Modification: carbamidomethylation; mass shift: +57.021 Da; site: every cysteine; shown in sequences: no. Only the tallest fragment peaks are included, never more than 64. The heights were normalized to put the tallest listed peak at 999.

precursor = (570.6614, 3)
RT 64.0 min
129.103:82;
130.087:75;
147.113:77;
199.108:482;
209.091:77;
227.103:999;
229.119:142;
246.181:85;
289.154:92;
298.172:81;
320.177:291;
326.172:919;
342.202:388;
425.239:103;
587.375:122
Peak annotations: y1 (147.113), y2 (246.181), y5 (587.375), b2 (227.103), b3 (326.172), b4 (425.239), y1-H2O (129.103), y1-NH3 (130.087), b2-H2O (209.091), a2 (199.108), a3 (298.172), int LD (229.119), int LLD (342.202)
Sequence: [+26.0157]-EAVVNTQELLDLLVK - 0.40; alternatively other - 0.60
Measured neutral mass: 1708.962 Da

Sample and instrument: organism=Homo sapiens. Recorded for this sample: strain: Flp-In T-REx HEK293; material: cell lysate; genotype: stable expression of EGFP-CALCOCO1; treatment: bait: EGFP-CALCOCO1; extract: GFP immunoprecipitate. The protein sample was treated with trypsin for digestion. These are HCD spectra acquired on Q Exactive.